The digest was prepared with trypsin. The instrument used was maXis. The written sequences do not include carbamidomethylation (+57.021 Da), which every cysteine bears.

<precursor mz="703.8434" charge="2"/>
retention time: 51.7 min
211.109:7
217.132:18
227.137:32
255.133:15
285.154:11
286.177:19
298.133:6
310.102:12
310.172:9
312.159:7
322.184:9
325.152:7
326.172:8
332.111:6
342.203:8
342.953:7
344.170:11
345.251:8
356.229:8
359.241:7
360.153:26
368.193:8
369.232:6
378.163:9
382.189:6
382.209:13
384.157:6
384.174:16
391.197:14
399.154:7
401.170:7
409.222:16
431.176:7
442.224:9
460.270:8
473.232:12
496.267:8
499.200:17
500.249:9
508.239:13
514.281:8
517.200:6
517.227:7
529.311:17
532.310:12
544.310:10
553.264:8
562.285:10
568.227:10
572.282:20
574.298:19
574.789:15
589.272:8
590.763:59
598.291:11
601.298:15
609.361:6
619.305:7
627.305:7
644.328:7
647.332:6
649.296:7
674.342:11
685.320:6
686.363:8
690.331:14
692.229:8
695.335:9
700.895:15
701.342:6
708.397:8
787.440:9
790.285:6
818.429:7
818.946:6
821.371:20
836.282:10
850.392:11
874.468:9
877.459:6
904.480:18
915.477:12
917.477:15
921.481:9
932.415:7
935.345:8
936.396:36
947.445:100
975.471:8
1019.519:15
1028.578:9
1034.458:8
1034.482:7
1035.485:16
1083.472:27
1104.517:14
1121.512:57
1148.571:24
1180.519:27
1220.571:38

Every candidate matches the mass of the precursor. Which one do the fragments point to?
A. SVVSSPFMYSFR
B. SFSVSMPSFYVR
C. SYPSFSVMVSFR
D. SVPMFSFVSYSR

A

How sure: 99%
Interpreted peaks:
m/z 286.177: b(3)
m/z 322.184: y(2)
m/z 409.222: y(3)
m/z 442.224: b(5)-18
m/z 572.282: y(4)
m/z 685.320: y(5)-18
m/z 686.363: b(7)-18
m/z 695.335: precursor-17^2
m/z 850.392: y(6)
m/z 947.445: y(7)
m/z 1034.482: y(8)
m/z 1121.512: y(9)
m/z 1220.571: y(10)